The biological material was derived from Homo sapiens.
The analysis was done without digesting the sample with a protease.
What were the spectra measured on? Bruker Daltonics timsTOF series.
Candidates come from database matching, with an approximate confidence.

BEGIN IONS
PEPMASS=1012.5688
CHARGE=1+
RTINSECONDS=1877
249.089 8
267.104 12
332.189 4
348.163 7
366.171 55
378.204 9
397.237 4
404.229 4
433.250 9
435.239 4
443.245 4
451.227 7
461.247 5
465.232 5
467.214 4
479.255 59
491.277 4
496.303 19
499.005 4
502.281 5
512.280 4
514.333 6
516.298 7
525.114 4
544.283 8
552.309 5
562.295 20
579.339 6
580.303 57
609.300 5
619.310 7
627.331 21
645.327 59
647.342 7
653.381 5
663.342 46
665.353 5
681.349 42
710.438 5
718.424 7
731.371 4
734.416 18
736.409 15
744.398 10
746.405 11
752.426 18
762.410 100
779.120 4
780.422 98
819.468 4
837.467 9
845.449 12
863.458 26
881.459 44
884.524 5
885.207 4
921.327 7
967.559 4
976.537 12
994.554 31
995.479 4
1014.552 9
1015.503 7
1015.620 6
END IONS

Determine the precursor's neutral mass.
1011.562 Da, obtained as 1 × (m/z − 1.00728).

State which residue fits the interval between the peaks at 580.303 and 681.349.
Spacing 101.046 -> threonine (T), residue mass 101.048.

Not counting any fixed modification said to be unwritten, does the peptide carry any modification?
No.

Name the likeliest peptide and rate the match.
EHVLTTVTL (very high, 99%)

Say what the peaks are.
y4 = 433.250, b2 = 267.104, b3 = 366.171, b4 = 479.255, b5 = 580.303, b6 = 681.349, b7 = 780.422, b8 = 881.459, y5-H2O = 516.298, b4-H2O = 461.247, b5-H2O = 562.295, b6-H2O = 663.342, b7-H2O = 762.410, b8-H2O = 863.458, a5 = 552.309, a7 = 752.426, prec-H2O = 994.554

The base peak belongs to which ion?
Assignment for m/z 762.410: b7-H2O, i.e. the first 7 residues (EHVLTTV), charge 1+ after loss of water.

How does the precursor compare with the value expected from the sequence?
Theoretical m/z 1012.5673; mass error +1.4 ppm.

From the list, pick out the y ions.
y4.